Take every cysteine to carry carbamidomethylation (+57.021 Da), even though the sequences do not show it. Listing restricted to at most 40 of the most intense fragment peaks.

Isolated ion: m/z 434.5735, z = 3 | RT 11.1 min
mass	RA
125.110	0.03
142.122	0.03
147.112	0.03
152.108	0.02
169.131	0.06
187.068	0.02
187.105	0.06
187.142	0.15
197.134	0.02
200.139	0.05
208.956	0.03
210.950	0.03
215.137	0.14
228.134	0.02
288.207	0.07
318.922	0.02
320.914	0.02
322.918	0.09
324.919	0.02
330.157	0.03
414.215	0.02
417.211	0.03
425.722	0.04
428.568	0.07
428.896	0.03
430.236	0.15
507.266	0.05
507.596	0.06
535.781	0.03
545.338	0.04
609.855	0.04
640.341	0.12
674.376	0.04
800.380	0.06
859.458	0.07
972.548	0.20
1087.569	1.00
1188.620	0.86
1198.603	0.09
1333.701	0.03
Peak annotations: 288.21 -> y2 +LR; 545.34 -> y4 +KE; 674.38 -> y5 +E; 859.46 -> y7 +GQ; 430.24 -> y7++; 972.55 -> y8 +L; 1087.57 -> y9 +D; 1188.62 -> y10 +T; 215.14 -> b2 +LT; 535.78 -> y9-NH3++; 187.14 -> a2; 428.57 -> precursor-H2O+++; 428.90 -> precursor-NH3+++
Potential peptides:
1. LTDLGQEKELR [secure]
Precursor mass error: -0.0 ppm
Bond coverage: 7 of 10
Precursor neutral mass: 1300.699 Da

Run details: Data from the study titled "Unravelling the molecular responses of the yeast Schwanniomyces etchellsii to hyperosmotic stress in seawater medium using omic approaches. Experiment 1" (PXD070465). The sample: organism: Schwanniomyces etchellsii; strain: CECT 11406; material: yeast cells. Cleavage enzyme: trypsin. Measurements were performed with TripleTOF 6600+ as the instrument.